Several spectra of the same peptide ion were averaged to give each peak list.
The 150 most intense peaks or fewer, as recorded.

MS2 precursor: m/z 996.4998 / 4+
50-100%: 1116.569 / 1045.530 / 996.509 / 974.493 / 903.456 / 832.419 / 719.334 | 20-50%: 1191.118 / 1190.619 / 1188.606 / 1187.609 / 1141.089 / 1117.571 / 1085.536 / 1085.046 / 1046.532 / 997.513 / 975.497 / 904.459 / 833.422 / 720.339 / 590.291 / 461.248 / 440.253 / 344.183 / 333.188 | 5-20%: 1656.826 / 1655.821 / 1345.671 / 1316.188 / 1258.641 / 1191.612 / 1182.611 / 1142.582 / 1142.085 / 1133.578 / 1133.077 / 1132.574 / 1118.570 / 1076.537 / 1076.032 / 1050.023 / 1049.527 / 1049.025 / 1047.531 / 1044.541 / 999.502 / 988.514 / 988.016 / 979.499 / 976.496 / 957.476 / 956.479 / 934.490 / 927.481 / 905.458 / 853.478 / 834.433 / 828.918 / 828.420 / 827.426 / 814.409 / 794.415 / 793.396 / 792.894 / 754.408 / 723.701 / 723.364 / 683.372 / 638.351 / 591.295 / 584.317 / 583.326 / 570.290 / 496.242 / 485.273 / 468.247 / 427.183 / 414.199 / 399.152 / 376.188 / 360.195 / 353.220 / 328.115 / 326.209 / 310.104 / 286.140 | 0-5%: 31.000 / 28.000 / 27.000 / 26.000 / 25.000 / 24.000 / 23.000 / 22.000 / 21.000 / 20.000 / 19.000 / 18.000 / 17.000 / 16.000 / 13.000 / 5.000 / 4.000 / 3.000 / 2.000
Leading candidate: GIDQVGLAVAEMDRVTQQNAALVEESAAAAAALEEQASR [0.99]
Intensity explained: 73%; Order not fixed by the main ion series: G1-D3, V5-G6, A10-T16, A21-L22, A37-R39
Ions assigned:
286.140	b3+
333.188	y3+
414.199	b4+
461.248	y4+
496.242	b5-NH3+
570.290	b6+
590.291	y5+
591.295	y5+ isotope
683.372	b7+
719.334	y6+
720.339	y6+ isotope
754.408	b8+
814.409	y7-H2O+
828.420	b16++
828.918	b16++ isotope
832.419	y7+
833.422	y7+ isotope
834.433	y7+ 2nd isotope
853.478	b9+
903.456	y8+
904.459	y8+ isotope
905.458	y8+ 2nd isotope
956.479	b18++
974.493	y9+
975.497	y9+ isotope
976.496	y9+ 2nd isotope
979.499	y20++
996.509	parent++++
1045.530	y10+
1046.532	y10+ isotope
1047.531	y10+ 2nd isotope
1049.025	b20++
1049.527	b20++ isotope
1050.023	b20++ 2nd isotope
1076.032	b21-NH3++
1076.537	b21-NH3++ isotope
1116.569	y11+
1117.571	y11+ isotope
1118.570	y11+ 2nd isotope
1132.574	b22-NH3++
1133.077	b22-NH3++ isotope
1133.578	b22-NH3++ 2nd isotope
1141.089	b22++
1187.609	y12+
1188.606	y12+ isotope
1190.619	b23++
1191.118	b23++ isotope
1191.612	b23++ 2nd isotope
1258.641	y13+
1345.671	y14+

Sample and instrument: Derived from Escherichia coli. Fragmentation: HCD.